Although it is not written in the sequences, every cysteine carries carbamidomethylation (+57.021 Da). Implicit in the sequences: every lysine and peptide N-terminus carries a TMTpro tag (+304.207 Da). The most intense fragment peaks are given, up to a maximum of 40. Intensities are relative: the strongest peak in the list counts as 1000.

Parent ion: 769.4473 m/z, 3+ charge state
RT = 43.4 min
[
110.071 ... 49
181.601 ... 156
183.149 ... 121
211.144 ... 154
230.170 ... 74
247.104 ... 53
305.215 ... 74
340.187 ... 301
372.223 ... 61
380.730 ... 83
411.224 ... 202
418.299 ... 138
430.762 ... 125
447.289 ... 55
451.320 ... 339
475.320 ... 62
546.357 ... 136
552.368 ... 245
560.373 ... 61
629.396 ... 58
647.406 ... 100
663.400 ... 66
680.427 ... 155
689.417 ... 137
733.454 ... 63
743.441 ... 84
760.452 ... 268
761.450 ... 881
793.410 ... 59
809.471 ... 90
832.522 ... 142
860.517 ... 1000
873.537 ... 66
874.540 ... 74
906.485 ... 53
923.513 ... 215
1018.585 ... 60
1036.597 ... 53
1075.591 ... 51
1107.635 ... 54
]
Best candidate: IGATNVPLEAINEQTK (0.99)
Mods: only the fixed ones
Formula: C89[13C]14H174N22[15N]4O32
Error: +2.7 ppm
Backbone bonds with an ion: 13 of 15
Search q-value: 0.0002
Measured neutral mass: 2305.320 Da
Specificity: one end was not made by the enzyme
Stretches of unproven order: P7-E9
Assigned peaks: 451.320 is y1; 552.368 is y2; 680.427 is y3; 809.471 is y4; 923.513 is y5; 1036.597 is y6; 1107.635 is y7; 418.299 is b1; 475.320 is b2; 546.357 is b3; 647.406 is b4; 761.450 is b5; 860.517 is b6; 663.400 is y3-NH3; 906.485 is y5-NH3; 1018.585 is y6-H2O; 629.396 is b4-H2O; 743.441 is b5-H2O; 733.454 is a5; 832.522 is a6; 183.149 is internal-PL-CO; 211.144 is internal-PL; 340.187 is internal-PLE; 411.224 is internal-PLEA; 305.215 is intact tag

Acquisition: The sample was obtained from Mus musculus. The study develops a luminescence-based high-throughput assay for GLUT4 translocation and identifies a small-molecule insulin sensitizer that acts through Unc119 proteins, independently of PPAR. Proteomics samples were TMTpro 16-plex labelled, pooled and fractionated, so each run holds a mix of conditions. Conditions of this sample: multiplex: pooled TMTpro-16plex channels of mixed experimental conditions. Proteolysis was carried out with trypsin. The instrument in this experiment was Orbitrap Eclipse; ions were fragmented by HCD.